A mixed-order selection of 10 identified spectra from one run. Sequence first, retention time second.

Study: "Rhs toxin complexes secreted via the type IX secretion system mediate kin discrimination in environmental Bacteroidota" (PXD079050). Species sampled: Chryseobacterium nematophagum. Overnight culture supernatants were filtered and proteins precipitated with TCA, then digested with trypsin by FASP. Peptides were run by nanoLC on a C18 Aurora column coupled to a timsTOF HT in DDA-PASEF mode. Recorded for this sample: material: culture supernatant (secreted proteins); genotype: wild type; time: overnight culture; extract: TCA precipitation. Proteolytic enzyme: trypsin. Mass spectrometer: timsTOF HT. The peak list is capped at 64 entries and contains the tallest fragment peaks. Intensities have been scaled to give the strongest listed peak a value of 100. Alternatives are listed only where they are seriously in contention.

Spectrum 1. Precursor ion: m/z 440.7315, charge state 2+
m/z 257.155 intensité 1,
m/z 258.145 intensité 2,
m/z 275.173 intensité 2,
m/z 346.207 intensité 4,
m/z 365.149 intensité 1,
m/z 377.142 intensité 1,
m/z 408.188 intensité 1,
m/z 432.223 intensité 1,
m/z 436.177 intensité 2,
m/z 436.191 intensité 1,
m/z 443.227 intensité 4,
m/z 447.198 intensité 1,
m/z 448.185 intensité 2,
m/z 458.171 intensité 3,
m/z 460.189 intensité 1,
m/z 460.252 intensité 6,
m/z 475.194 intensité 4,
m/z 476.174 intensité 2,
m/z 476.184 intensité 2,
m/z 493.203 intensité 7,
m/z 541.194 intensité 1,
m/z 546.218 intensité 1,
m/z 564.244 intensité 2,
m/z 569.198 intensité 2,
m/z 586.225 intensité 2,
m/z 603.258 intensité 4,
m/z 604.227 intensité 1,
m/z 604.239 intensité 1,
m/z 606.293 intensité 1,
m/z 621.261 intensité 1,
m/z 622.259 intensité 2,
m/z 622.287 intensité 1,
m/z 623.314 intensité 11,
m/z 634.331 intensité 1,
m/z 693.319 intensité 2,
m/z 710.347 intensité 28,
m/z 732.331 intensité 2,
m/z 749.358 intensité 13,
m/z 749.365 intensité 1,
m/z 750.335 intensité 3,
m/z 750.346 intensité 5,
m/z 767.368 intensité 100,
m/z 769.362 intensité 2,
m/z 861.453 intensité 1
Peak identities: y2 275.173 | y3 346.207 | y4 460.252 | y5 623.314 | y6 710.347 | y7 767.368 | b3 258.145 | b6 606.293 | y4-NH3 443.227 | y6-NH3 693.319 | y7-H2O 749.358 | y7-NH3 750.346
Best hit: IGSYNAQK (confidence 0.99)
RT: 17.8 min

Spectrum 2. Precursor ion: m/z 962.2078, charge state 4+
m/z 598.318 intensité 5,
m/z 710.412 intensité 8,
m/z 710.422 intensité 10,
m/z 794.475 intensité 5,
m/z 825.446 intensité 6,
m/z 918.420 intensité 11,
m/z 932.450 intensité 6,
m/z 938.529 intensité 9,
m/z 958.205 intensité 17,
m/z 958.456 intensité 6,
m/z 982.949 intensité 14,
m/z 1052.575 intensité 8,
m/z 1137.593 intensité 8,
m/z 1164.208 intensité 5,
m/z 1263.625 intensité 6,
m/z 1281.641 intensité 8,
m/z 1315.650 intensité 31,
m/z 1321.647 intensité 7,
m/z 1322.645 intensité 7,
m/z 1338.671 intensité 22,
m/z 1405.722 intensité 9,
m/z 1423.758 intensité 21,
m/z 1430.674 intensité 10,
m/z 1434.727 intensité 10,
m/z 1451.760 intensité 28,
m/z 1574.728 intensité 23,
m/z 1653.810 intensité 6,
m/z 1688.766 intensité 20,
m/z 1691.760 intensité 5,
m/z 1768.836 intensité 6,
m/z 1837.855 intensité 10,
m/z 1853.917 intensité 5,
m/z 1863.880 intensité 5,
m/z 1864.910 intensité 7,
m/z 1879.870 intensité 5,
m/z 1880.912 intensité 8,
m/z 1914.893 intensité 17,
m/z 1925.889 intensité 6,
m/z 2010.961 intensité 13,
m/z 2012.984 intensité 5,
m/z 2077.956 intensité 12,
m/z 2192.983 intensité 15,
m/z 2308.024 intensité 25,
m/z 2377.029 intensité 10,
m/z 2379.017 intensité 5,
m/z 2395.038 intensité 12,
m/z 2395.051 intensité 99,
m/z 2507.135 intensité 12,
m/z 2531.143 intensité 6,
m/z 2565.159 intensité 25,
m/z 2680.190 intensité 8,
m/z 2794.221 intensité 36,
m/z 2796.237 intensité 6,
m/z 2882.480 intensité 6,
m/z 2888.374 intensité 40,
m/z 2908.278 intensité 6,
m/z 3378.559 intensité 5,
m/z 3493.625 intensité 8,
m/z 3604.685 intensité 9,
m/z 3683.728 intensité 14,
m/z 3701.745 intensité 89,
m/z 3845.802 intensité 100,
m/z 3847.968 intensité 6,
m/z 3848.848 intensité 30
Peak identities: y11 1315.650 | y12 1430.674 | y14 1574.728 | y15 1688.766 | y16 2+ 918.420 | y17 2+ 982.949 | y18 2077.956 | y19 2192.983 | y20 2308.024 | y21 2395.051 | y23 2565.159 | y24 2680.190 | y25 2794.221 | y26 2908.278 | y32 3604.685 | y33 3701.745 | b7 710.422 | b8 825.446 | b9 938.529 | b10 1052.575 | b12 1281.641 | b13 1338.671 | b14 1451.760 | b16 1653.810 | b17 1768.836 | b19 2010.961 | b24 2531.143 | y21-H2O 2377.029 | y33-H2O 3683.728 | b12-H2O 1263.625 | b13-NH3 1321.647 | b14-NH3 1434.727 | b18-NH3 1864.910 | b18-H2O 2+ 932.450 | b32-NH3 2+ 1691.760 | a14 1423.758 | prec 3845.802 | b13-NH3 iso1 1322.645
Best hit: GSPINKIDLNNDGISDDLEFNGSDPSYHPSISYHK (confidence 0.99)
RT: 42.1 min

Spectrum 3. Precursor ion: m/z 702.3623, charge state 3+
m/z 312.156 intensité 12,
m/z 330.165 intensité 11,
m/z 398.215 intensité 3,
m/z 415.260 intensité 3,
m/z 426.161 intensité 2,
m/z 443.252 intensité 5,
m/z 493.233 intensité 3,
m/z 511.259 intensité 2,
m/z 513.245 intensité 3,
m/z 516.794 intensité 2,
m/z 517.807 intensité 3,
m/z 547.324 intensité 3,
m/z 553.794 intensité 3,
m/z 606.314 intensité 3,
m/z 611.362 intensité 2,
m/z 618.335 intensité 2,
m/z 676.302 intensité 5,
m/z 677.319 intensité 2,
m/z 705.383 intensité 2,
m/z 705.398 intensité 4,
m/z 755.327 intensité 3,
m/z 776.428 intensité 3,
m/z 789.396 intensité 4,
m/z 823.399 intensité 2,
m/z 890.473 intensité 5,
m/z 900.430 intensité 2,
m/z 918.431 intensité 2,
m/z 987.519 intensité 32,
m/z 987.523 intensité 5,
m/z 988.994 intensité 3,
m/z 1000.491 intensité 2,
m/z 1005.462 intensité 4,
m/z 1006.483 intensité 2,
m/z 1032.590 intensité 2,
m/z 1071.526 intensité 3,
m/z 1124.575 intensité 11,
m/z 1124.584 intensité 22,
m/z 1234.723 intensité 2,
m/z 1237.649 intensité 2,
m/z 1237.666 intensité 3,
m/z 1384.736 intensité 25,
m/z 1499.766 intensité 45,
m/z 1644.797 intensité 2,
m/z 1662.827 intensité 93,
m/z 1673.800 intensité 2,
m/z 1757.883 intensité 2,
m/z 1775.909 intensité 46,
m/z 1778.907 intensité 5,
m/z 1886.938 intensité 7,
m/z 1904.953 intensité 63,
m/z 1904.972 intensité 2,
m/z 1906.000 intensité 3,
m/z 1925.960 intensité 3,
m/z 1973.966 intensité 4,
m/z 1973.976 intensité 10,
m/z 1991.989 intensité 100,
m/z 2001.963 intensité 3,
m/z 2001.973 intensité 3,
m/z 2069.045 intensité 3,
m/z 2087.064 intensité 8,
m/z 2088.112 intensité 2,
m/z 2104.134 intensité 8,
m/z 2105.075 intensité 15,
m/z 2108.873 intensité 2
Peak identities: y5 547.324 | y7 705.383 | y8 776.428 | y9 890.473 | y10 987.523 | y11 1124.584 | y12 1237.666 | y13 1384.736 | y14 1499.766 | y15 1662.827 | y16 1775.909 | y17 1904.953 | y18 1991.989 | b3 330.165 | b4 443.252 | b5 606.314 | y11-H2O 2+ 553.794 | y15-NH3 2+ 823.399 | y17-H2O 1886.938 | y18-H2O 1973.976 | b3-H2O 312.156 | prec 2105.075 | internal SELY 493.233 | internal DFIH 513.245
Best hit: ISELYDFIHPNASATATVR (confidence 0.99)
RT: 44.5 min

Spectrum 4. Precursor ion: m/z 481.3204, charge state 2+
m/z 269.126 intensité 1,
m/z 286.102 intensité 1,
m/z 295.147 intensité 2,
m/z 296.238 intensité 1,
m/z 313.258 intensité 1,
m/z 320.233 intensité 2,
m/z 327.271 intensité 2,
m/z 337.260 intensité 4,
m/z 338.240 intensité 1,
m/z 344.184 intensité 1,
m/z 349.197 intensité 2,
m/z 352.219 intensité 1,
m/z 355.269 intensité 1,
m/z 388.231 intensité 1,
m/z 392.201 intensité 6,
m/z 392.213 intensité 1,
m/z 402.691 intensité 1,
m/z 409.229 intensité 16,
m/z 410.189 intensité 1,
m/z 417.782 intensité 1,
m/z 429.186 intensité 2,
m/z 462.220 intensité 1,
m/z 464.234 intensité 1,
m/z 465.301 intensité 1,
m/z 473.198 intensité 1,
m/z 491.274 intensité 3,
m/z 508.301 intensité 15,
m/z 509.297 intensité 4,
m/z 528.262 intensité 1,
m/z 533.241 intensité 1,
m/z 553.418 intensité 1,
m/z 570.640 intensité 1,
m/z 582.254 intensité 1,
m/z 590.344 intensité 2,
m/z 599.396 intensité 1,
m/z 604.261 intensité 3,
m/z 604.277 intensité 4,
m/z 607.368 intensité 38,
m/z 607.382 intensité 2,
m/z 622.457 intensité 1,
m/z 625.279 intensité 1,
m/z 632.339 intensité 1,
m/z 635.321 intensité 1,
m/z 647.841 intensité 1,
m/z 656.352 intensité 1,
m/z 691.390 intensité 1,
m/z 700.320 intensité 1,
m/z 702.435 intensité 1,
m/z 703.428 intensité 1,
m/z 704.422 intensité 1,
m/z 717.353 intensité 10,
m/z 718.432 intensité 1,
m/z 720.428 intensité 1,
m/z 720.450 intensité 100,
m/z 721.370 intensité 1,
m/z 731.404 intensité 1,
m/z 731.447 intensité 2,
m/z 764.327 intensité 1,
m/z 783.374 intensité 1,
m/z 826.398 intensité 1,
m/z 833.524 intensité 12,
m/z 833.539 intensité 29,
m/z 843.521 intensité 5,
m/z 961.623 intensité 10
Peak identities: y3 409.229 | y4 508.301 | y5 607.368 | y6 720.450 | y7 833.539 | b3 355.269 | y2-NH3 295.147 | y3-NH3 392.201 | y4-NH3 491.274 | y5-NH3 590.344 | y6-NH3 703.428 | y6-NH3 2+ 352.219 | b3-H2O 337.260 | b3-NH3 338.240 | a3 327.271
Best hit: KIIVVPHR (confidence 0.99)
RT: 20.6 min

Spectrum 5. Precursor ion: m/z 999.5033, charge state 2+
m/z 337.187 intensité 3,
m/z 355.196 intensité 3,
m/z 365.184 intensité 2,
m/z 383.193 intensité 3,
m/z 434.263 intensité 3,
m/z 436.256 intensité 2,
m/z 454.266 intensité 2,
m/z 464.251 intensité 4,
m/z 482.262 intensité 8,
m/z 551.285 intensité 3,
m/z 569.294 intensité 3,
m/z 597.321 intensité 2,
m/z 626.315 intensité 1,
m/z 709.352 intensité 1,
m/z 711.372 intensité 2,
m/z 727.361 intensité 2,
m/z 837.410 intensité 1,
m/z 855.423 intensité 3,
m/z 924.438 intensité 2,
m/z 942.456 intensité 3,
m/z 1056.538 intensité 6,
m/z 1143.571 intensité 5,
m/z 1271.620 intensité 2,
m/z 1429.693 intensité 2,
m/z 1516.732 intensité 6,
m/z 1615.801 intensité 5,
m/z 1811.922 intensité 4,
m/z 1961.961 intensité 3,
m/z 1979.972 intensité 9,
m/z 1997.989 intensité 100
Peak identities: y4 434.263 | y5 597.321 | y6 711.372 | y9 1056.538 | y10 1143.571 | y11 1271.620 | y13 1429.693 | y14 1516.732 | y15 1615.801 | y17 1811.922 | b4 383.193 | b5 482.262 | b6 569.294 | b7 626.315 | b8 727.361 | b9 855.423 | b10 942.456 | b4-H2O 365.184 | b5-H2O 464.251 | b6-H2O 551.285 | b8-H2O 709.352 | b9-H2O 837.410 | b10-H2O 924.438 | a4 355.196 | a5 454.266 | prec 1997.989
Best hit: EGPVVSGTQSPFTNYSVTK (confidence 0.99)
RT: 38.4 min

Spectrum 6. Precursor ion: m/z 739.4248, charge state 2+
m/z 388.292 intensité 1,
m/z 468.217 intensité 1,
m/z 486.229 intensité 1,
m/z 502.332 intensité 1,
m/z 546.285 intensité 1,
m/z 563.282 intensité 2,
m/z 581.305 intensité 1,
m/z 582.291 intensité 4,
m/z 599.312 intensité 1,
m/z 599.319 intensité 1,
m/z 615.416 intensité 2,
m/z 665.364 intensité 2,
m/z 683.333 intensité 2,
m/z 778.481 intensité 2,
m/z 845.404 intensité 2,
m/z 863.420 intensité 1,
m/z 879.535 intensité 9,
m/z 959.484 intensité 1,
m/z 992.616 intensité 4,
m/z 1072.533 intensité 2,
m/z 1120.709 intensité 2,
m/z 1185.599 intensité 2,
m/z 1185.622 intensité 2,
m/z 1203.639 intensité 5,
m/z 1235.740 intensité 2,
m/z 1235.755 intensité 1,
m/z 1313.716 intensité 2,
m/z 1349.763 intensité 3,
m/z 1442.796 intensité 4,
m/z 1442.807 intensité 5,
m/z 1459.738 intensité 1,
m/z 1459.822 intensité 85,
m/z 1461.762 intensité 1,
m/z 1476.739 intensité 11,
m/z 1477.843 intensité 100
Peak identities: y3 388.292 | y4 502.332 | y5 615.416 | y6 778.481 | y7 879.535 | y8 992.616 | y9 1120.709 | y10 1235.740 | y11 1349.763 | b4 486.229 | b5 599.312 | b7 863.420 | b10 1203.639 | b4-H2O 468.217 | b5-H2O 581.305 | b5-NH3 582.291 | b6-NH3 683.333 | b7-H2O 845.404 | b8-NH3 959.484 | b9-H2O 1072.533 | b10-H2O 1185.622 | b11-H2O 1313.716 | prec 1477.843
Best hit: QNDKLTYINIKK (confidence 0.99)
RT: 22.4 min

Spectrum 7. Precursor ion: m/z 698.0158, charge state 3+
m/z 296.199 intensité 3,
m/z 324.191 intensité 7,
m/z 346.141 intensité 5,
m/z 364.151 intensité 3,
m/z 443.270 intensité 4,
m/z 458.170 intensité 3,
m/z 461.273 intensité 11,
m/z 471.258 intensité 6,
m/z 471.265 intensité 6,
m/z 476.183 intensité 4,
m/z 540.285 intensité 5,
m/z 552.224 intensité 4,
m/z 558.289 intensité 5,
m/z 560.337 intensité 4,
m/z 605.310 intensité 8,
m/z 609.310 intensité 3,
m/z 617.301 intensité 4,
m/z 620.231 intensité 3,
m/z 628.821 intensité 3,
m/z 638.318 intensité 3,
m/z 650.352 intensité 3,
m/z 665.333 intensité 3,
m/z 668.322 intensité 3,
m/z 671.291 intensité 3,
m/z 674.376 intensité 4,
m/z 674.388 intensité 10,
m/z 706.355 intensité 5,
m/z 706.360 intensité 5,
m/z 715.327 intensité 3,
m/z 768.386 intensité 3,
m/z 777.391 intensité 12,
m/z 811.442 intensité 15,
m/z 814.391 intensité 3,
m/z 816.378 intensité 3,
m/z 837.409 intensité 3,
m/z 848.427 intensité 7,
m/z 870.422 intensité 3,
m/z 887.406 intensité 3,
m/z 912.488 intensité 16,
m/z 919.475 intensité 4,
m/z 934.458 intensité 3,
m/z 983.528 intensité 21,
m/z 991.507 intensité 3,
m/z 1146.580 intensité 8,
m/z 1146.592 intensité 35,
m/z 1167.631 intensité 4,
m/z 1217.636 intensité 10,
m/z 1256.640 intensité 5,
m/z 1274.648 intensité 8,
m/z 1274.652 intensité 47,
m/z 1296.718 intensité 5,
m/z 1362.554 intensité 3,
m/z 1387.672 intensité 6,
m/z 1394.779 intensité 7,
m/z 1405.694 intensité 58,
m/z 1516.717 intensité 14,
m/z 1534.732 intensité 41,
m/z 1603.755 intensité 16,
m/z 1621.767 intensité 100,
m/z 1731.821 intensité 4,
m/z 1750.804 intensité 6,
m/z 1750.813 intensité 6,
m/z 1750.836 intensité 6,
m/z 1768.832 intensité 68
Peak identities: y4 461.273 | y5 560.337 | y6 674.388 | y7 811.442 | y8 912.488 | y9 983.528 | y10 1146.592 | y11 1217.636 | y11 2+ 609.310 | y12 1274.648 | y13 1405.694 | y14 1534.732 | y15 1621.767 | y16 1768.832 | y17 2+ 934.458 | b3 324.191 | b4 471.258 | b5 558.289 | b15 2+ 816.378 | y4-H2O 443.270 | y12-H2O 1256.640 | y12-H2O 2+ 628.821 | y13-H2O 1387.672 | y14-H2O 1516.717 | y15-H2O 1603.755 | y16-H2O 1750.813 | b5-H2O 540.285 | a3 296.199 | internal FSE-H2O 346.141 | internal FSE 364.151
Best hit: (-17.03)-QLVFSEMGAYATHNVSNIK (confidence 0.99)
RT: 44.5 min

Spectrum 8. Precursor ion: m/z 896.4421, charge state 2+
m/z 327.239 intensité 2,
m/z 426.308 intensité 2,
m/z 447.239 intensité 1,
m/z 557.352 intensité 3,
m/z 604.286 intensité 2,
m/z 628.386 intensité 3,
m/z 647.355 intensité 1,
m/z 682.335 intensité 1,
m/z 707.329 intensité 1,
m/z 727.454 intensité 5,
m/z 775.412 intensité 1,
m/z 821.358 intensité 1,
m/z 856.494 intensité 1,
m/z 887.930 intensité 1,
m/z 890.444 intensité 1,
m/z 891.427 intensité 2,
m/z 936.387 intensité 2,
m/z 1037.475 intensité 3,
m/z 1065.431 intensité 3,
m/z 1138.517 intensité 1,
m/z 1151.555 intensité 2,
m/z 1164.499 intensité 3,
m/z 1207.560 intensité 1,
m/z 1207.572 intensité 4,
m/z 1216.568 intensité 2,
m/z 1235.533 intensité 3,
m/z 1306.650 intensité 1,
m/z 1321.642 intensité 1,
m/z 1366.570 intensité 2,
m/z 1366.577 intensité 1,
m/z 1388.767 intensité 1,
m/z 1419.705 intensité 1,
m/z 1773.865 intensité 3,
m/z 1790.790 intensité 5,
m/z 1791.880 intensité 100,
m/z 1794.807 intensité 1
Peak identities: y3 447.239 | y6 821.358 | y7 936.387 | y8 1065.431 | y9 1164.499 | y10 1235.533 | y11 1366.577 | b3 327.239 | b4 426.308 | b5 557.352 | b6 628.386 | b7 727.454 | b8 856.494 | prec-NH3 2+ 887.930 | prec 1791.880
Best hit: KVVVMAVEDMNEWNK (confidence 0.99)
RT: 39.9 min

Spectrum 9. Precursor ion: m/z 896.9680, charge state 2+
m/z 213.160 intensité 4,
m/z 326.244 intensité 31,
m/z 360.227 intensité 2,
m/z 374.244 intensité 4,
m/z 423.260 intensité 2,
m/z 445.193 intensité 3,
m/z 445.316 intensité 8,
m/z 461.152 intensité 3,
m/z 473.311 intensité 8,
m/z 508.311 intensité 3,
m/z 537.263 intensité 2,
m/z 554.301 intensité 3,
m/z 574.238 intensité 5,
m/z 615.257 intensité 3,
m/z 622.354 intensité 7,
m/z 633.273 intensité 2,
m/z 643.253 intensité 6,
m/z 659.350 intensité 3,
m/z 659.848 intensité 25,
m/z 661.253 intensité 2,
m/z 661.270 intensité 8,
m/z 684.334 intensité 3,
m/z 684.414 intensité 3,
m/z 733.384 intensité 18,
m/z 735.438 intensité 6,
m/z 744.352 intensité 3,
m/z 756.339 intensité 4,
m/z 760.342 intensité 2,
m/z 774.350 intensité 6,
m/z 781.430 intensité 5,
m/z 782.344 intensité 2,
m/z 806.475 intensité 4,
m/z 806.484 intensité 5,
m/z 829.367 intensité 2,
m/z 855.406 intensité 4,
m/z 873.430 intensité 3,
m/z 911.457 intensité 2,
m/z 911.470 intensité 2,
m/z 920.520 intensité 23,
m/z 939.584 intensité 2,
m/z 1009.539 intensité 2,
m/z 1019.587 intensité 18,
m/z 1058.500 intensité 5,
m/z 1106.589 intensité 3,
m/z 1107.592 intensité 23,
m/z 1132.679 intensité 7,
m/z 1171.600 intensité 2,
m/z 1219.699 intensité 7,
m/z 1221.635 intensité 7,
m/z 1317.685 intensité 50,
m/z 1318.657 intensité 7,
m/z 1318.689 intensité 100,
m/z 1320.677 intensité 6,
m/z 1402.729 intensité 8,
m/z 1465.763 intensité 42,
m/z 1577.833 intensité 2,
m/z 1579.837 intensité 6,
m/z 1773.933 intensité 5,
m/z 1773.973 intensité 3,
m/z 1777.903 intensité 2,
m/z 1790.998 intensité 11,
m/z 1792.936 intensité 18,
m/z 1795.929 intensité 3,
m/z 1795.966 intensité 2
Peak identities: y4 508.311 | y5 622.354 | y6 735.438 | y7 806.475 | y8 920.520 | y9 1019.587 | y10 1132.679 | y11 1219.699 | b4 445.193 | b5 574.238 | b6 661.270 | b7 774.350 | b8 873.430 | b10 1058.500 | b6-H2O 643.253 | b7-H2O 756.339 | b8-H2O 855.406 | a6 633.273 | prec 1792.936 | internal SDEE 461.152
Best hit: LSDEESLVNAINTIFK (confidence 0.99)
Probably mixed in: IVLFPNPVENMLYIK, 2+, precursor 895.50. Ions: b2 213.160 | b3 326.244 | y3 423.260 | b4 473.311 | y6 781.430 | y8 1009.539 | y9 1106.589 | y11 1317.685 | y13 1577.833
RT: 65.8 min

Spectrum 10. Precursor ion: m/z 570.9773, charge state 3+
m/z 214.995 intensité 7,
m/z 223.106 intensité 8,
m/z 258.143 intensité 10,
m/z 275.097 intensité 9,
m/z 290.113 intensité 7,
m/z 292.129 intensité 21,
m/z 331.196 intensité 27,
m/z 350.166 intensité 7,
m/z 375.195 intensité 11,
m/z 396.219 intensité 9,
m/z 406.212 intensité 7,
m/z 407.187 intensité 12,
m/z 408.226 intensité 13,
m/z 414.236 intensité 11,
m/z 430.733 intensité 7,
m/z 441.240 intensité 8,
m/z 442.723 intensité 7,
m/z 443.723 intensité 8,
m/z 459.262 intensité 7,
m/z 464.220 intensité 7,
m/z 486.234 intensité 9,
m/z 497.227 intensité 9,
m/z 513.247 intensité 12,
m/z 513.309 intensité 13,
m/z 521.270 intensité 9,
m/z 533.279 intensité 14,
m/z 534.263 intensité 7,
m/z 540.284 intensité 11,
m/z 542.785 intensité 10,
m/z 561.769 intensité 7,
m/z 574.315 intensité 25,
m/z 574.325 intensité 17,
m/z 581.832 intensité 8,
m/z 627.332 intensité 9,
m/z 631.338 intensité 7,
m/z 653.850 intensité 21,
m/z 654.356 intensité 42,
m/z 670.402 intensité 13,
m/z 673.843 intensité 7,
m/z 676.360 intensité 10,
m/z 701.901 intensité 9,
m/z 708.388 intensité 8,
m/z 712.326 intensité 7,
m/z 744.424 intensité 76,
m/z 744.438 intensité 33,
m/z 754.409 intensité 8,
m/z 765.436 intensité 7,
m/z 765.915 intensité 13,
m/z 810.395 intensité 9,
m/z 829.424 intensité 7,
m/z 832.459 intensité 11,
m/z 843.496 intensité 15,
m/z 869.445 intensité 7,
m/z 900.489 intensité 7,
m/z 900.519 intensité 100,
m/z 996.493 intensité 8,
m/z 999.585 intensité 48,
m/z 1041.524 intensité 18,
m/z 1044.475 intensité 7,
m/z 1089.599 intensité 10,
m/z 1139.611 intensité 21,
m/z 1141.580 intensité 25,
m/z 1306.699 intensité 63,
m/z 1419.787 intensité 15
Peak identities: y3 331.196 | y5 574.315 | y7 744.424 | y8 843.496 | y9 900.519 | y10 999.585 | y11 2+ 581.832 | y13 1306.699 | y13 2+ 653.850 | y14 1419.787 | b2 292.129 | b6 712.326 | y15-NH3 2+ 765.915 | b2-NH3 275.097 | internal LGS 258.143 | internal GIKD 414.236
Best hit: YQLGSYVGVGIKDPSK (confidence 0.99)
RT: 36.2 min